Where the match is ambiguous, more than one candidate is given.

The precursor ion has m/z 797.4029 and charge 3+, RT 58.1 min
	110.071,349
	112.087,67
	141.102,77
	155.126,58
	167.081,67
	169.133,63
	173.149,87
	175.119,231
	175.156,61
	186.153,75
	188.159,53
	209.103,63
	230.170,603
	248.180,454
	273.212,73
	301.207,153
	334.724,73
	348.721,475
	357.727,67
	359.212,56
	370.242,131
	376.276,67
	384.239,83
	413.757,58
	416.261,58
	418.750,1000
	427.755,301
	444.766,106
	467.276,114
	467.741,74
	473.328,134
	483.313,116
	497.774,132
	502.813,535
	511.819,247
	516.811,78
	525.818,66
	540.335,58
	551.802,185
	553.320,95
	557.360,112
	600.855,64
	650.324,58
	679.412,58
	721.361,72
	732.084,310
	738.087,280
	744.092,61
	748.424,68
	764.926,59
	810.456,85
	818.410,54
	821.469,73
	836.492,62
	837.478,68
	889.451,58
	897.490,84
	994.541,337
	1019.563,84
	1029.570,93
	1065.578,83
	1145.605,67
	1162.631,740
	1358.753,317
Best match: (+229.16)-ALS(+79.97)GRAS(+79.97)PVPAPSSGLHAAVR
Confidence in the match: almost certain, 99%
Chemical formula: C94[13C]4H167N30[15N]O34P2 | Theoretical neutral mass: 2389.1871 Da | Mass error: -0.1 ppm | Intensity explained: 42% | Backbone bonds with an ion: 10 of 20 | Protein's organism: Homo sapiens | Measured neutral mass: 2389.187 Da | Residues whose order the peaks leave open: L2-S7, P8-V9, S14-L16, A18-V20
Labelled peaks:
y1: 175.119
y4: 416.261
y5: 553.320
y8: 810.456
y9: 897.490
y10: 994.541
y10(2+): 497.774
y11: 1065.578
y12: 1162.631
y14: 1358.753
b1: 301.207
y12-NH3: 1145.605
b3-H3PO4: 483.313
b4-H3PO4: 540.335
b5-H3PO4(2+): 348.721
b6-H3PO4(2+): 384.239
b7-H3PO4(2+): 467.741
a1: 273.212
imm(H): 110.071
imm(R-NH3): 112.087
cleaved tag: 230.170

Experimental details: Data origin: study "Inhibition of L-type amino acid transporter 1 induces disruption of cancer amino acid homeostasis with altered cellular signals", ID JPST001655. Organism: Homo sapiens. Sample details: material: biliary tract cancer cells; strain: KKU-100; time: 15 min; extract: Fe(III)-IMAC phosphopeptide enrichment. The proteins had been digested by trypsin. The experiment used Q Exactive as its mass spectrometer.